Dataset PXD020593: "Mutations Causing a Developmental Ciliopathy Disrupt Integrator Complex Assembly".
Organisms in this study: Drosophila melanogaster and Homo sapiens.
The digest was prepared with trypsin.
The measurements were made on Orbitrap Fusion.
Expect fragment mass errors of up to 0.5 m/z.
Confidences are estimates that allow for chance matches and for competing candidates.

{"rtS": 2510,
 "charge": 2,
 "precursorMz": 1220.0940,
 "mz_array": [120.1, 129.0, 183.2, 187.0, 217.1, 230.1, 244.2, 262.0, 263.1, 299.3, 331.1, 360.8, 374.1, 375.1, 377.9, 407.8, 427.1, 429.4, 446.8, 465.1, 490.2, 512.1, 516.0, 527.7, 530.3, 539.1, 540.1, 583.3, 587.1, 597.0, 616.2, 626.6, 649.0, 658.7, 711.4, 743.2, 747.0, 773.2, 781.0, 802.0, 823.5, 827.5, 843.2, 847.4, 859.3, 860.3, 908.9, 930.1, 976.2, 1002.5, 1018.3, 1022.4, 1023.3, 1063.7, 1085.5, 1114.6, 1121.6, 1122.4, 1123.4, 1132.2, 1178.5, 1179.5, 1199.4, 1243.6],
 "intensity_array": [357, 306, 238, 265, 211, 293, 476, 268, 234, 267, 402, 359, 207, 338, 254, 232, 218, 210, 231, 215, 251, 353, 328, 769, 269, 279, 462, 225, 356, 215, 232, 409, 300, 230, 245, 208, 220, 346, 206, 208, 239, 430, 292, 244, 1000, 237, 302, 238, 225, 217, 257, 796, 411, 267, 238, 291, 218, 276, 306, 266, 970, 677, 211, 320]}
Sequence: NDEDGLEFDLIGVYPAIANAFR 90%
Elemental formula: C110H163N27O36; Theoretical neutral mass: 2438.1754 Da; Error: -0.8 ppm; Matched intensity: 30%; Source protein: DNA-directed RNA polymerases I and III subunit RPAC1 (Polr1C, Q9VMX3); Residues: 48-69; Taxon: Drosophila melanogaster; Residues the ladder does not order: N1-E7, F8-I11, P15-R22
Annotation:
859.3,y8+
1178.5,y11+
1022.4,y9+
1179.5,y11+ isotope
1023.3,y9+ isotope
331.1,a3+
120.1,imm. F
773.2,b7+
375.1,y3-H2O+
1018.3,b9-NH3+
860.3,y8+ isotope
616.2,a6+
1121.6,y10+